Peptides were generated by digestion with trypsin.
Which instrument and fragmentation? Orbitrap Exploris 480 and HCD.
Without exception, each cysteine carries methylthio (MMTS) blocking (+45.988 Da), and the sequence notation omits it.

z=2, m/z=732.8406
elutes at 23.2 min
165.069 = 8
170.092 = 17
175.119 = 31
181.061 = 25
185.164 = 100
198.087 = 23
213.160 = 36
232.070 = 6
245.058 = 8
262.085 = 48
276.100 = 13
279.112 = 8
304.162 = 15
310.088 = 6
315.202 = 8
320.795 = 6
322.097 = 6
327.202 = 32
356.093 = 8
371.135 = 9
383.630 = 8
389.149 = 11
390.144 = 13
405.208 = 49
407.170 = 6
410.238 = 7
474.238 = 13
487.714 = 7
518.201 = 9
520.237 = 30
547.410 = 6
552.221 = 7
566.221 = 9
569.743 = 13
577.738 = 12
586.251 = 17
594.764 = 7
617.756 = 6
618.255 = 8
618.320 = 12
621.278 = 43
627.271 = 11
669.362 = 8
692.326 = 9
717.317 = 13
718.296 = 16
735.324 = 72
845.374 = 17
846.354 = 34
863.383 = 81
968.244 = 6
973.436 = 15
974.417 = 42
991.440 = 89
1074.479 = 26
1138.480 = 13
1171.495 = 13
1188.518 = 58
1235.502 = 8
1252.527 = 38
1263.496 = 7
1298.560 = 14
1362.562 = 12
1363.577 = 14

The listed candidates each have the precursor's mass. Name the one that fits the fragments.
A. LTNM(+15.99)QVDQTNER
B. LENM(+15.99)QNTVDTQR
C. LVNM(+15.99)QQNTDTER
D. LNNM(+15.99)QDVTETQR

LVNM(+15.99)QQNTDTER, option C.

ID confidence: 99%
Fragment ions: 175.119 -> y1; 185.164 -> a2; 213.160 -> b2; 262.085 -> internal NM(+15.99); 276.100 -> internal M(+15.99)Q; 304.162 -> y2; 327.202 -> b3; 390.144 -> internal NM(+15.99)Q; 405.208 -> y3; 410.238 -> b4-CH4SO; 474.238 -> b4; 487.714 -> y8-NH3^2+; 518.201 -> internal NM(+15.99)QQ; 520.237 -> y4; 569.743 -> y9^2+; 617.756 -> y10-H2O^2+; 618.255 -> y10-NH3^2+; 621.278 -> y5; 717.317 -> y6-H2O; 718.296 -> y6-NH3; 735.324 -> y6; 845.374 -> y7-H2O; 846.354 -> y7-NH3; 863.383 -> y7; 973.436 -> y8-H2O; 974.417 -> y8-NH3; 991.440 -> y8; 1074.479 -> y9-CH4SO; 1138.480 -> y9; 1188.518 -> y10-CH4SO; 1235.502 -> y10-NH3; 1252.527 -> y10